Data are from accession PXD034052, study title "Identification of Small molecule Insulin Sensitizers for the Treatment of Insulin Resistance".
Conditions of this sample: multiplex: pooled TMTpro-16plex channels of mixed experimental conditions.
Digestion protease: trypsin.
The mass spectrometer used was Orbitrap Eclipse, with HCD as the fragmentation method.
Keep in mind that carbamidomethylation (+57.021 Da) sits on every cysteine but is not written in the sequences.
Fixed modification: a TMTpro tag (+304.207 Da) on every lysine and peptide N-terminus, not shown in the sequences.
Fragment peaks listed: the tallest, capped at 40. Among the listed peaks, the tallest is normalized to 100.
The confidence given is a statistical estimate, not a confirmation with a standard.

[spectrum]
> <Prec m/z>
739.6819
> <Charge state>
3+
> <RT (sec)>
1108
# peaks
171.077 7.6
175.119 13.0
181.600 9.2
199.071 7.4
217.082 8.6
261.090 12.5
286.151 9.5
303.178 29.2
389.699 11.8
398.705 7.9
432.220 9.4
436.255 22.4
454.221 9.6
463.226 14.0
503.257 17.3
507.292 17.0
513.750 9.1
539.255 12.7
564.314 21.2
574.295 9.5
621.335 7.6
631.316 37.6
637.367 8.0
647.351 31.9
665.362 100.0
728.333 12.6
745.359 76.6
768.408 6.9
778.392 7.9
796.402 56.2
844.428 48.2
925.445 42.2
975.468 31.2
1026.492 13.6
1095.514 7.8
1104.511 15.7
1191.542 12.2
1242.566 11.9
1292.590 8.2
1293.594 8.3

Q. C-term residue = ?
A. Arginine (R).

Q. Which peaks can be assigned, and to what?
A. 175.119 y1+ +R, 303.178 y2+ +Q, 432.220 y3+ +E, 503.257 y4+ +A, 574.295 y5+ +A, 631.316 y6+ +G, 745.359 y7+ +N, 844.428 y8+ +V, 975.468 y9+ +M, 1104.511 y10+ +E, 1191.542 y11+ +S, 1292.590 y12+ +T, 436.255 b1+ +M, 507.292 b2+ +A, 564.314 b3+ +G, 665.362 b4+ +T, 796.402 b5+ +M, 925.445 b6+ +E, 1026.492 b7+ +T, 1242.566 b9+ +SE, 286.151 y2-NH3+, 728.333 y7-NH3+, 647.351 b4-H2O+, 778.392 b5-H2O+, 1095.514 b8-H2O+, 637.367 a4+, 768.408 a5+, 199.071 int(SE-H2O), 217.082 int(SE), 261.090 int(ME), 1293.594 y12+ M+1

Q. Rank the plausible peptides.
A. MAGTMETSEMVNGAAEQR
Est. probability: 99%
Close rivals: none in contention